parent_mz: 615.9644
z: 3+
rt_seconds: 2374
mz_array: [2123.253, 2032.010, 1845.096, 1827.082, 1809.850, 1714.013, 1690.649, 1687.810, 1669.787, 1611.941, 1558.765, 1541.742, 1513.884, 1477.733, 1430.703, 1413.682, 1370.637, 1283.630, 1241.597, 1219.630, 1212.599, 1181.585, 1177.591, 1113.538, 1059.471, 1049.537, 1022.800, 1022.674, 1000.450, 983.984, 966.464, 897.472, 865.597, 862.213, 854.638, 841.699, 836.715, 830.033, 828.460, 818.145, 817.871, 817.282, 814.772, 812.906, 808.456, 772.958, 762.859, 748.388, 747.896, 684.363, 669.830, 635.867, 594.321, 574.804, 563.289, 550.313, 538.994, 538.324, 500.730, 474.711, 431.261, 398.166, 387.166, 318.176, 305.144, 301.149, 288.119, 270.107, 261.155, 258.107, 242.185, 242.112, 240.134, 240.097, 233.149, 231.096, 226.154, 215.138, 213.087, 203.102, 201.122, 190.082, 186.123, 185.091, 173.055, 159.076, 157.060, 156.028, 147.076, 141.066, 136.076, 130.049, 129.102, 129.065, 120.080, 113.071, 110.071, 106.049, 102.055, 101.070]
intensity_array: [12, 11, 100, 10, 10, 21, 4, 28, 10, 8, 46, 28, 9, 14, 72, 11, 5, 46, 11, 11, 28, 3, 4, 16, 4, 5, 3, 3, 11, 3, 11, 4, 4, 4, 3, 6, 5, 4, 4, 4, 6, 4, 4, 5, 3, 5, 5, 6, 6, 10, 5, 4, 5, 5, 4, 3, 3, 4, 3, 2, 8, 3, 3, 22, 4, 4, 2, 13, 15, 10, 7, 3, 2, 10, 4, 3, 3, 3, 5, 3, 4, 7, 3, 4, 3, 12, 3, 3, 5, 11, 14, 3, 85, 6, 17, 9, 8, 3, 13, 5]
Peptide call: GTEQFASM[Oxidation]RDLYIKNG
Reliability: 0.99
Mods: oxidation on M8
Molecular formula: C79H124N22O27S
Calculated monoisotopic mass: 1844.8727 Da
Explained intensity: 41%
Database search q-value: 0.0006
Measured neutral mass: 1844.871 Da
Residues whose order the peaks leave open: G1-T2, M8-L11, N15-G16
Fragment ions:
m/z 1430.703: y12
m/z 1283.630: y11
m/z 1558.765: y13
m/z 1687.810: y14
m/z 1541.742: y13-NH3
m/z 1212.599: y10
m/z 318.176: y3
m/z 120.080: Imm-F
m/z 136.076: Imm-Y
m/z 102.055: Imm-E
m/z 270.107: b3-H2O
m/z 159.076: b2
m/z 1219.630: y11-CH4SO
m/z 1413.682: y12-NH3
m/z 141.066: b2-H2O
m/z 1669.787: y14-H2O
m/z 431.261: y4
m/z 190.082: y2
m/z 594.321: y5
m/z 101.070: Imm-Q
m/z 301.149: y3-NH3
m/z 563.289: y9++
m/z 398.166: b4-H2O
m/z 173.055: y2-NH3
m/z 288.119: b3

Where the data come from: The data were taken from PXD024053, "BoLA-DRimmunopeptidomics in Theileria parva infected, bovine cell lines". The analysed material came from Bos taurus. There was no protease digestion in this experiment.